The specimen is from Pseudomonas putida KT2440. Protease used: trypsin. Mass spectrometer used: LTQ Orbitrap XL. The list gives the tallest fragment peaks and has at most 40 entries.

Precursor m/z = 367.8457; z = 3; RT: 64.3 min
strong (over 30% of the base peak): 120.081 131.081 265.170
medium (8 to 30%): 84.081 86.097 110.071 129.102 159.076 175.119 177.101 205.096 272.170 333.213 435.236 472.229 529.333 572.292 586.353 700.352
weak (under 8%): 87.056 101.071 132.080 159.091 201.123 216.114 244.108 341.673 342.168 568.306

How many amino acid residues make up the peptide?
9 residues in total.

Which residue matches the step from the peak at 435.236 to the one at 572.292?
The difference is 137.056, which corresponds to histidine (H), residue mass 137.059.

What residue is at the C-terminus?
Arginine, R.

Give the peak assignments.
y1 = 175.12 | y2 = 272.17 | y3 = 435.24 | y4 = 572.29 | y5 = 700.35 | y7++ = 472.23 | b2 = 159.08 | y5-NH3++ = 342.17 | a2 = 131.08 | int GW-CO = 216.11 | int GW = 244.11 | imm. Q = 101.07 | imm. H = 110.07 | imm. W = 159.09

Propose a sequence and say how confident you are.
SAGWQHYPR, 99%